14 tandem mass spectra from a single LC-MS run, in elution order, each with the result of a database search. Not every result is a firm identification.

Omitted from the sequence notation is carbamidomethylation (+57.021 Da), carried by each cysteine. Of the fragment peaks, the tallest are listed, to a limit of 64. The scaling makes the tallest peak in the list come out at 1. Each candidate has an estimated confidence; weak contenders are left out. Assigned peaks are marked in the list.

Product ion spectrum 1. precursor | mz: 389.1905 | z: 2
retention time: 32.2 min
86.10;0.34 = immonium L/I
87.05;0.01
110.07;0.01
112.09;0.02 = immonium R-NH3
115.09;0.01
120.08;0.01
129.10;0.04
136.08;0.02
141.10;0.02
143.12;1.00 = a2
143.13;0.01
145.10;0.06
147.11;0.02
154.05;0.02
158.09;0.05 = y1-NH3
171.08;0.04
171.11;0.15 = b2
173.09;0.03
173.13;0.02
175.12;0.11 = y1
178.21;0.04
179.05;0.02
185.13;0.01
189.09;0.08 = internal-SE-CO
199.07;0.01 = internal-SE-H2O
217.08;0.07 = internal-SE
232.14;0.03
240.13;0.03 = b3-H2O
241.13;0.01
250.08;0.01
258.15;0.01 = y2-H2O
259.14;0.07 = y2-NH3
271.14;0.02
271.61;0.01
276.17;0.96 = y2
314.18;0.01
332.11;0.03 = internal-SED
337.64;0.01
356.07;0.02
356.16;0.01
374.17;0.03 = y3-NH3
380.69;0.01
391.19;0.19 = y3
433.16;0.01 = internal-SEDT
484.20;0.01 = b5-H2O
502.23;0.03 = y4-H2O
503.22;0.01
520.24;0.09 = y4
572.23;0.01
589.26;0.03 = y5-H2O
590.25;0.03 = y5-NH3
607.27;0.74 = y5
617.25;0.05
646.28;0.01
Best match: GLSEDTR
Estimated probability: 90%
Monoisotopic mass: 776.3664 Da; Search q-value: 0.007; Protein match: PHD finger protein 6 (PHF6, Q8IWS0); Position in protein: 174-180; Taxon: Homo sapiens; Residues whose order the peaks leave open: G1-L2

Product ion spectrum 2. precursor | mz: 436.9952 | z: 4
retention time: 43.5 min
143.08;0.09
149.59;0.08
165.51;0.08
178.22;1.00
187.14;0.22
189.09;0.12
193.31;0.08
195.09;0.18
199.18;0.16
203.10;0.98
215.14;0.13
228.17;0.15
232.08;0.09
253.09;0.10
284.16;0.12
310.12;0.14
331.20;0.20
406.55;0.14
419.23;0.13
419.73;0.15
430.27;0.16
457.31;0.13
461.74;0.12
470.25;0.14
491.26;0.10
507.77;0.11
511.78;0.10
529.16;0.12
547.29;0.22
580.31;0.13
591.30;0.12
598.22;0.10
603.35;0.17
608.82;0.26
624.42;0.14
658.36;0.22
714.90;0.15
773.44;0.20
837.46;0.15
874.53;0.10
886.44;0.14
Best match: not identified

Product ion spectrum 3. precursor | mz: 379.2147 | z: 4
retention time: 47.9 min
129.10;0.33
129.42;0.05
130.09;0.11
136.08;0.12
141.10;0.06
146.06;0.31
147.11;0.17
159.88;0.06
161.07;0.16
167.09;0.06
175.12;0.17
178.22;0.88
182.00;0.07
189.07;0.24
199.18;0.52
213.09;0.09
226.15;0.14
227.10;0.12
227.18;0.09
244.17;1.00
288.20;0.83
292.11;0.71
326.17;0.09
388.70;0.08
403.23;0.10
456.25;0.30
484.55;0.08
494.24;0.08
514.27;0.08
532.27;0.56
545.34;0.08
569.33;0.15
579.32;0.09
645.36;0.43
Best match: unassigned

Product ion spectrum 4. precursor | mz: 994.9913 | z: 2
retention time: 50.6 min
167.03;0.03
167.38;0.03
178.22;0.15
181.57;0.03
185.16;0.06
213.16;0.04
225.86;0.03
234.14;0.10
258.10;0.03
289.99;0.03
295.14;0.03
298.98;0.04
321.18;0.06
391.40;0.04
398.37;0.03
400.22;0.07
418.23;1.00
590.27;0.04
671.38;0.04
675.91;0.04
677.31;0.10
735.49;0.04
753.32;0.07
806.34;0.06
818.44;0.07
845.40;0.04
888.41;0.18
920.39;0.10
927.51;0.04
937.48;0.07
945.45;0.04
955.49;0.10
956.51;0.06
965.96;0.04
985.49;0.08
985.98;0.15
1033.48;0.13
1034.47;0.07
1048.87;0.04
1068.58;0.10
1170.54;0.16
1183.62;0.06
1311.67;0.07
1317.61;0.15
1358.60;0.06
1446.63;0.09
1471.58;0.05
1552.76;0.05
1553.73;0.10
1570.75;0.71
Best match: unassigned

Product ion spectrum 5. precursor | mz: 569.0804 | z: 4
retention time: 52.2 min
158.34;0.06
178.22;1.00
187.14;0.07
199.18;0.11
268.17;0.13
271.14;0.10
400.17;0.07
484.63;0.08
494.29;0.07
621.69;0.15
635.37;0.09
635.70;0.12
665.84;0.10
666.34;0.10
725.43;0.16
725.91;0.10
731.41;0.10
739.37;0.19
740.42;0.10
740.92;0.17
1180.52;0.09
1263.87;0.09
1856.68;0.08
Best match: no confident match

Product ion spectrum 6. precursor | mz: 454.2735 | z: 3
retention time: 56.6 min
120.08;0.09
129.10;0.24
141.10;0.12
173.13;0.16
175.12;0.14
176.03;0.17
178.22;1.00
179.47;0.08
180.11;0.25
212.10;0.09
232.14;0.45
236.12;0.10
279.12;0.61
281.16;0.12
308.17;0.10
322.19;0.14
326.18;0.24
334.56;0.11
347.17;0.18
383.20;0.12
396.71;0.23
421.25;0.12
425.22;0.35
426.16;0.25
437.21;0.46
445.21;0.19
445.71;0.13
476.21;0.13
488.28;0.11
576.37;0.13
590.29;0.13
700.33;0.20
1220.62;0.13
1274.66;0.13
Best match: not identified

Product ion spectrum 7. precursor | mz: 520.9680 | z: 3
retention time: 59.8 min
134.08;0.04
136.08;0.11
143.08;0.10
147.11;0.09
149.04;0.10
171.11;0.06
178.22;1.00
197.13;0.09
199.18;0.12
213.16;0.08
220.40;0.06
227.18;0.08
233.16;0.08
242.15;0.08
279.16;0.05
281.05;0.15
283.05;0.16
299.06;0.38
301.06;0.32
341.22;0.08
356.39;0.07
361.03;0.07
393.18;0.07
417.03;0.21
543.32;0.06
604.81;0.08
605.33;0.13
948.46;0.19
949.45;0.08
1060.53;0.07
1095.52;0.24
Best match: none found

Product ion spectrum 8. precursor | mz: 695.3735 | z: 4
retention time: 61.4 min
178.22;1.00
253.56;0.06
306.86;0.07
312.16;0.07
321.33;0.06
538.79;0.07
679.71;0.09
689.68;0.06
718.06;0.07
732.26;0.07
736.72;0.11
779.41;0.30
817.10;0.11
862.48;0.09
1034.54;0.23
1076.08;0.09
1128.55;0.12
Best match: no confident match

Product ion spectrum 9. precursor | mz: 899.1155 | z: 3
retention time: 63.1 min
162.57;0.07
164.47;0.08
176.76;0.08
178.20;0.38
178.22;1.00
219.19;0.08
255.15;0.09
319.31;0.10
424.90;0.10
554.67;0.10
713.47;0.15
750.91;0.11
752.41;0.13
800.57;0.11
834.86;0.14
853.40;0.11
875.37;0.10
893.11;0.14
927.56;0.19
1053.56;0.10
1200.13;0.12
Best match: unidentified

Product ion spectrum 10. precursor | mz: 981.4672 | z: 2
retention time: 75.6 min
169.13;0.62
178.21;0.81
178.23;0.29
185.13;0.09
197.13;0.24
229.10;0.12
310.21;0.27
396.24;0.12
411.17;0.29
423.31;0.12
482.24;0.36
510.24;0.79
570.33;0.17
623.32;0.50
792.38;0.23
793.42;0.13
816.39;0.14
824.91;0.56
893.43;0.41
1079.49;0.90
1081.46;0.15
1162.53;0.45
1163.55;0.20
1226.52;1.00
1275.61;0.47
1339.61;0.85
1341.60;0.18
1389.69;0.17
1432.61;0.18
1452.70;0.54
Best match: none found

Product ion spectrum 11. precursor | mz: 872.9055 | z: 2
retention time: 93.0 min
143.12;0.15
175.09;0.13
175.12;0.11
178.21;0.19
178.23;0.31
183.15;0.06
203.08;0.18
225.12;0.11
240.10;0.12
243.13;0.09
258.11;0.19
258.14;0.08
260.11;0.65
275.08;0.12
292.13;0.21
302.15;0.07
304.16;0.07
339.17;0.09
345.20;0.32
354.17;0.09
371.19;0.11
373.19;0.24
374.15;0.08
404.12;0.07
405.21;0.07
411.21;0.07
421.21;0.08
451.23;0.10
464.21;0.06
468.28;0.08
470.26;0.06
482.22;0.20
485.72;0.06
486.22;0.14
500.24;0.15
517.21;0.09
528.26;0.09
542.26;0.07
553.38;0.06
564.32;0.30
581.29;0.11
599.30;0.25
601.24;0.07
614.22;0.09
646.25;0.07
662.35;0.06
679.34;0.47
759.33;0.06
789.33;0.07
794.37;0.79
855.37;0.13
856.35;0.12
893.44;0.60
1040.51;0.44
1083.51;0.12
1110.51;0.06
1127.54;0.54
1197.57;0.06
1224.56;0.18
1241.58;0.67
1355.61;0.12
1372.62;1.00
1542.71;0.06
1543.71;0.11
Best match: no peptide assigned

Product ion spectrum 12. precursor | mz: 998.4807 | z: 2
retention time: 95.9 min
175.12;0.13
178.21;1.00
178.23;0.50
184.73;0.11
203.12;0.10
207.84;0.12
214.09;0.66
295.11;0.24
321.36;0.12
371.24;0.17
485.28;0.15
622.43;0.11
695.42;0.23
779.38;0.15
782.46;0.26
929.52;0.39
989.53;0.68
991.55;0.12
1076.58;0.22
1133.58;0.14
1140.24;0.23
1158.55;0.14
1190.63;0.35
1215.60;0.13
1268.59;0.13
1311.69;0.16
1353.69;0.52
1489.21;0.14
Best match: unassigned
Part of the spectrum fits: ATENDIYNFFSPLNPVR (2+, m/z 998.99): 175.12 [y1], 371.24 [y3], 485.28 [y4], 695.42 [y6], 782.46 [y7], 929.52 [y8], 1190.63 [y10], 1353.69 [y11]

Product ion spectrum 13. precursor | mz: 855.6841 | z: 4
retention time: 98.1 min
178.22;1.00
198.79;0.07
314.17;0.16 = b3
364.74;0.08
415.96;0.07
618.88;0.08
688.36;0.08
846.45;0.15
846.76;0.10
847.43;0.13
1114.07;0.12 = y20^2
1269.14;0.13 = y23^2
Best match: VDVVLNDGAPNVGASWVHDAYSQAHLTLMALR
Estimated probability: 60%

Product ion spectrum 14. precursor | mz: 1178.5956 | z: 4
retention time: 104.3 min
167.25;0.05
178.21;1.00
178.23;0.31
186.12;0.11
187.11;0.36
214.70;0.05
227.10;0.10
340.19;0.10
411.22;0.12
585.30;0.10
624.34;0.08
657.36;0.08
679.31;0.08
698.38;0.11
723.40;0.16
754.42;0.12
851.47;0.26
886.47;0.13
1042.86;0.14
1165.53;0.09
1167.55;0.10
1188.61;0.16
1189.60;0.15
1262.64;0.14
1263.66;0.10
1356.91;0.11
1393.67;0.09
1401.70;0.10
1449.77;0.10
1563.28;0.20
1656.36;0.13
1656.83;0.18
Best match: no peptide assigned

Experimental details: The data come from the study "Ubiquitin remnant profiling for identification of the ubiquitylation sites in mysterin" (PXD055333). Sample origin: Homo sapiens. Conditions of this sample: strain: HEK293T; material: cells; genotype: mysterin RZ finger mutant (H4509A) overexpression; extract: K-ε-GG ubiquitin remnant peptide enrichment. Enzyme: trypsin. Instrument and fragmentation method: Orbitrap Fusion Lumos, HCD.